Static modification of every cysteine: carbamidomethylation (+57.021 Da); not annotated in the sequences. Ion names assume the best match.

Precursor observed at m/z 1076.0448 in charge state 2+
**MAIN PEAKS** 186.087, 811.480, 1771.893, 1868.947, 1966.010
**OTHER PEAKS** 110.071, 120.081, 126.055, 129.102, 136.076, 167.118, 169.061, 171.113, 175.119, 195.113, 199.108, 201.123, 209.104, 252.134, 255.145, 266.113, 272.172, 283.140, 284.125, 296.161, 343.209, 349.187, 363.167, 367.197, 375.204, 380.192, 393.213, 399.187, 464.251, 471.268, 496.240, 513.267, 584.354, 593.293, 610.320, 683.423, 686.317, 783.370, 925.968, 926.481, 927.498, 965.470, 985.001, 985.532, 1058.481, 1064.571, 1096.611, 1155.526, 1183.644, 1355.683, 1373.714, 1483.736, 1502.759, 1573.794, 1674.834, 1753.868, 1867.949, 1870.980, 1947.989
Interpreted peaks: y1 (175.119) | y2 (272.172) | y3 (343.209) | y4 (471.268) | y5 (584.354) | y6 (683.423) | y7 (811.480) | y10 (1096.611) | y11 (1183.644) | y12 (1373.714) | y13 (1502.759) | y14 (1573.794) | y15 (1674.834) | y16 (1771.893) | y17 (1868.947) | y18 (1966.010) | b2 (186.087) | b3 (283.140) | b4 (380.192) | y16-H2O (1753.868) | y17-H2O++ (925.968) | y18-H2O (1947.989) | b2-NH3 (169.061) | b3-NH3 (266.113) | b4-NH3 (363.167) | a3 (255.145) | internal PP-CO (167.118) | internal IG (171.113) | internal PP (195.113) | internal PT (199.108) | internal SI (201.123) | internal PPT (296.161) | internal PPTA (367.197) | internal PPPT (393.213) | internal PTAE (399.187) | internal PPPTA (464.251) | internal PPTAE (496.240) | internal PPPTAE (593.293) | internal PPTAEW(+3.99) (686.317)
ID: ANPPPTAEW(+3.99)SIGDQVLQAPR
P(correct): 90%
Mods: oxidation to kynurenine on W9
Calculated mass: 2150.0756 Da
Precursor error: -0.3 ppm
Matched intensity: 83%
Order taken from the database: A1-N2, I11-D13

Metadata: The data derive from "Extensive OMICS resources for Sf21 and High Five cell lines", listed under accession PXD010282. The study's record names Spodoptera frugiperda and Trichoplusia ni. Experimental condition: strain: Sf21; material: cells; extract: tryptic peptides, high pH reversed-phase prefractionated; method: MaxQuant Andromeda peak list, HCD FTMS. Enzyme used for proteolysis: trypsin. Fragment m/z values are singly charged equivalents where a charge could be assigned, and as recorded otherwise.